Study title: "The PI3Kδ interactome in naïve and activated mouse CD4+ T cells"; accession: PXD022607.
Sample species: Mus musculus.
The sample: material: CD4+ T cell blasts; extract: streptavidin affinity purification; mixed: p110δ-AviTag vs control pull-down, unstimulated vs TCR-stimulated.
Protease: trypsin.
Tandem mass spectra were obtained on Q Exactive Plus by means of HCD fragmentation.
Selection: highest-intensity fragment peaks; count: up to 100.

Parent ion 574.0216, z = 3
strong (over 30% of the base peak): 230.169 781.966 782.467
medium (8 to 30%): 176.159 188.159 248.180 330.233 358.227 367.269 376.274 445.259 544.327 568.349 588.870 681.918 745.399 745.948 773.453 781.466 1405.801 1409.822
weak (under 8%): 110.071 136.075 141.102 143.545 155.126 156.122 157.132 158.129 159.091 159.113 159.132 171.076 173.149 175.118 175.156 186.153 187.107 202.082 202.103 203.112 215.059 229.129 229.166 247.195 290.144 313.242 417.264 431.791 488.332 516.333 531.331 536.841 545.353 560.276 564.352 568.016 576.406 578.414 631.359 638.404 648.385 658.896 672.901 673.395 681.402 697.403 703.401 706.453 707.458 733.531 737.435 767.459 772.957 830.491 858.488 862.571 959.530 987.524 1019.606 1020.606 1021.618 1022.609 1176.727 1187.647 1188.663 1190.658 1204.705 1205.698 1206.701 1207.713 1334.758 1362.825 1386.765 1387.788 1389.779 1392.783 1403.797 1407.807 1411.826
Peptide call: [TMT6plex]-QSVSNLEK[TMT6plex]K[TMT6plex]
How sure: 99%
Lower-ranked matches: none close
PTMs: a TMT 6/10/11-plex tag on the N-terminus, a TMT 6/10/11-plex tag on K8 and a TMT 6/10/11-plex tag on K9
Elemental formula: C67[13C]12H137N16[15N]3O22
Theoretical neutral mass: 1719.0499 Da
Precursor error: -4.0 ppm
Share of listed intensity explained: 45%
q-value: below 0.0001
Species: Mus musculus
Neutral mass: 1719.043 Da
Order taken from the database: none
Peaks accounted for:
230.169 intact tag
376.274 y1+
681.918 y8++
358.227 b1+
330.233 a1+
568.349 precursor-NH3+++
367.269 y2++
445.259 b2+
745.399 b5+
588.870 y6++
544.327 b3+
638.404 y7++
987.524 b7+
631.359 b4+
488.332 y4++
862.571 y3+
733.531 y2+
858.488 b6+
568.016 precursor-H2O+++
1176.727 y6+
672.901 b8++
545.353 y5++
516.333 a3+
431.791 y3++
417.264 a2+
830.491 a6+
1362.825 y8+
536.841 y5-NH3++
959.530 a7+